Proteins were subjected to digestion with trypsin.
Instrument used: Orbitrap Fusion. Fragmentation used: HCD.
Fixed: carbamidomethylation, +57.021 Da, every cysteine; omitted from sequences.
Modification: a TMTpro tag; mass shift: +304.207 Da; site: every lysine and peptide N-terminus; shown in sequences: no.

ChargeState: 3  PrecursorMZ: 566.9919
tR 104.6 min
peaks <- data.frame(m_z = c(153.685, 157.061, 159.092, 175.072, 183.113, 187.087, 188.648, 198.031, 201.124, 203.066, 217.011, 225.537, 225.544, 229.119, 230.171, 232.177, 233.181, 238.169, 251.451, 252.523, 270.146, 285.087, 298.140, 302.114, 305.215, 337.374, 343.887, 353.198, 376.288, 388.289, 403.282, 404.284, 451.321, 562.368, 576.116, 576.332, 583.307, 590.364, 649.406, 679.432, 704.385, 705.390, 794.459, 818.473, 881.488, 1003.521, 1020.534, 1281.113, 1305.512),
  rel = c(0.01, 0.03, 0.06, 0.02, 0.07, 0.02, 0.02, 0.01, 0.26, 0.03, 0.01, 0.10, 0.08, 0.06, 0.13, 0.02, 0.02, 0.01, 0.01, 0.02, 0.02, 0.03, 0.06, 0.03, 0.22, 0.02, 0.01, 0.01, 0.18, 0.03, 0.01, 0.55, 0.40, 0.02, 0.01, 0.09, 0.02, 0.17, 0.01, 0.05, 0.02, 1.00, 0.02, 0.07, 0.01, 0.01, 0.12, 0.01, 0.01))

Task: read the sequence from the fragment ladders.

Precursor at m/z 566.9919 and 3+, hence neutral mass 1697.954 Da.

y ladder as read from the C-terminus, with water plus a proton (19.018) as the base:
y1 451.321: +432.303 = K(+304.21)
y3 679.432: +228.111 = a gap that may be D + L/I, or E + V, or M + P (this step gives no order)
y4 794.459: +115.027 = D
y5 881.488: +87.029 = S
Remainder from the last y ion to MH+: 817.47 = a gap, left open

b-ion series, N-terminus onward, starting at 1.007 (a proton):
b1 404.284: +403.277 = V with the terminal +304.21
b2 590.364: +186.080 = W
b3 705.390: +115.026 = D
b4 818.473: +113.083 = L/I
b6 1020.534: +202.061 = a gap that may be A + M, or D + S (this step gives no order)
From the last b ion to the whole peptide (MH+ - H2O): 660.42 = a gap, left open

Sequence with mass gaps: VWDLSD<gap 228.111>K. Any L could be I.

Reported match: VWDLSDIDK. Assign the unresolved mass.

Gap 228.111 -> ID (228.111)
Calculated mass 1697.949 Da; observed 1697.954 Da.

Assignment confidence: 0.99
Explained peaks: 705.390 b3; 404.284 b1; 451.321 y1; 201.124 int LS; 305.215 cleaved tag; 376.288 a1; 590.364 b2; 1020.534 b6; 183.113 int LS-H2O; 818.473 b4; 159.092 immonium W; 229.119 int DL; 679.432 y3; 302.114 int WD; 203.066 int SD; 794.459 y4; 175.072 int SD-CO; 562.368 a2; 881.488 y5